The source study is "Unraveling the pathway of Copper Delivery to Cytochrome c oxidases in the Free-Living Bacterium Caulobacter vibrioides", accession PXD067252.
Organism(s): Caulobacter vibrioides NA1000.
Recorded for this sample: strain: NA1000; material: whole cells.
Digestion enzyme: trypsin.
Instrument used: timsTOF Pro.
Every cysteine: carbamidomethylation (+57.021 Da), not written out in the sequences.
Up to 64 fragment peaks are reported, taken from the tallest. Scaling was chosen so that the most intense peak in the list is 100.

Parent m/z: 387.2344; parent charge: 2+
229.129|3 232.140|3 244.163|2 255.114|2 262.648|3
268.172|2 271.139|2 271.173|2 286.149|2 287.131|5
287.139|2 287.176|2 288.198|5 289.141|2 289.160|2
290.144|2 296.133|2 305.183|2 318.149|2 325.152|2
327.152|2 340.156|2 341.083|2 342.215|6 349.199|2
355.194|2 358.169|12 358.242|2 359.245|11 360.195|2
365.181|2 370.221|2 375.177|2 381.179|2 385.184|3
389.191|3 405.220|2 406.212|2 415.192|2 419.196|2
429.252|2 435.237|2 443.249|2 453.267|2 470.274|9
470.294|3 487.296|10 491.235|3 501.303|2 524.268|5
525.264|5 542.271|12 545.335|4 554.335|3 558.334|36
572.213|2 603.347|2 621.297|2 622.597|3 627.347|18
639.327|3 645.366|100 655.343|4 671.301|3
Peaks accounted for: 288.198 [y2 +LR]; 359.245 [y3 +A]; 487.296 [y4 +Q]; 558.334 [y5 +A]; 645.366 [y6 +S]; 287.176 [b3 +KSA]; 271.173 [y2-NH3]; 342.215 [y3-NH3]; 470.274 [y4-NH3]; 627.347 [y6-H2O]; 271.139 [int(AQA)]; 358.169 [int(SAQA)]
Sequence: KSAQALR, 0.95
Modifications: none; Error: -1.7 ppm; Matched intensity: 61%; Backbone bonds with an ion: 5 of 6; Precursor neutral mass: 772.454 Da; Order taken from the database: L6-R7